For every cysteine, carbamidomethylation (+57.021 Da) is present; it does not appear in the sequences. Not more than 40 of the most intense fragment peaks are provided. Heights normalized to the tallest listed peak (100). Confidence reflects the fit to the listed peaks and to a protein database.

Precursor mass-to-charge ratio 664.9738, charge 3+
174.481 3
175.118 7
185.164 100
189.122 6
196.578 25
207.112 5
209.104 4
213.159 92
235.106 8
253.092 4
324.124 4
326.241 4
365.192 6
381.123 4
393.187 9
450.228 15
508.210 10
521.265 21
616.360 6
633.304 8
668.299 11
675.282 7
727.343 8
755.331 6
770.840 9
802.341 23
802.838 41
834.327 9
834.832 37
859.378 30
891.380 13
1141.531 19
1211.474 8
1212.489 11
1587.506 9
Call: LVLPSAHDSGM(+15.99)NSM(+15.99)ASSTR, high, 90%
Modified residues: oxidation on M11 and oxidation on M14
Elemental formula: C79H133N25O31S2
Mass error: -2.3 ppm
Share of listed intensity explained: 67%
Bond coverage: 8 of 18
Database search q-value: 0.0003
Source protein: PLC-like phosphodiesterase (SMACR_01498, A0A8S8ZHM2)
Location: 192-210
Taxon: Sordaria macrospora
Precursor neutral mass: 1991.900 Da
Order taken from the database: L1-V2, P4-N12
Peak identities:
- 175.118: y1
- 450.228: y4
- 521.265: y5
- 668.299: y6
- 755.331: y7
- 834.327: y16++
- 213.159: b2
- 326.241: b3
- 859.378: b17++
- 802.341: y16-CH4SO++
- 185.164: a2
- 209.104: int AH
- 253.092: int HD
- 393.187: int PSAH
- 508.210: int PSAHD
- 802.838: y16-CH4SO++ 13C

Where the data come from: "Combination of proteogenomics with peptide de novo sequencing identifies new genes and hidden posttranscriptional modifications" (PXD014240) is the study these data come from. Sample origin: Sordaria macrospora. Recorded for this sample: strain: R19027 (wild type); genotype: wild type; genome: PRJNA391581; material: mycelium; time: 7 days; medium: BMM liquid medium; method: trypsin digestion, pH 8. The peptides result from digestion with trypsin.